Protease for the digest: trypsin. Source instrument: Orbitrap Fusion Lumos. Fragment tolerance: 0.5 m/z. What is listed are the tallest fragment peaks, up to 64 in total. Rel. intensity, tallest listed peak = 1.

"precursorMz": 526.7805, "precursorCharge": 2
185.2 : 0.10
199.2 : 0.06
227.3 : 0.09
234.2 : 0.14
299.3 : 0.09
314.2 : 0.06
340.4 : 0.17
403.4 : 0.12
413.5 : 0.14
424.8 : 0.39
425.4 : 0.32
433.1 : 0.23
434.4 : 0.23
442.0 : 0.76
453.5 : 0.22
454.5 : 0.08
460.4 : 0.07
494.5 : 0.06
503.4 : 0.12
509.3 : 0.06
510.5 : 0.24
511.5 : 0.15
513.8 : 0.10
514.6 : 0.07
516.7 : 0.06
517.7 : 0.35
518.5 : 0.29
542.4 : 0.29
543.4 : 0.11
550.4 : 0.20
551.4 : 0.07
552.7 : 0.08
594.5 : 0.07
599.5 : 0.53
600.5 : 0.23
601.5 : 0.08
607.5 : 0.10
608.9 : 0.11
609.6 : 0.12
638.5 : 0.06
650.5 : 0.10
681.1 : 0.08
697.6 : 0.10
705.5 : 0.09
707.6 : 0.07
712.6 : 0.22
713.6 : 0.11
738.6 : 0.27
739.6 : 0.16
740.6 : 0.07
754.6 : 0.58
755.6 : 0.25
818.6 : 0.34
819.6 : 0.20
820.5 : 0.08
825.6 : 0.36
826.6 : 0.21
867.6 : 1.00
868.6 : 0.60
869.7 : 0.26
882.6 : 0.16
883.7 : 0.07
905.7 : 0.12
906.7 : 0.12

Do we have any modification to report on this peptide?
The answer is no.

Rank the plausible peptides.
1. GIQGFFGQAK | 99%

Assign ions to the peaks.
y8(2+) 442.0
y7 754.6
precursor-H2O(2+) 517.7
y7 isotope 755.6
y5 550.4
y8 882.6
b5 503.4
y4 403.4
b6 650.5
y6 697.6
b3 299.3
y5 isotope 551.4
y8 isotope 883.7
b7 707.6

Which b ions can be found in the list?
b3, b5, b6 and b7.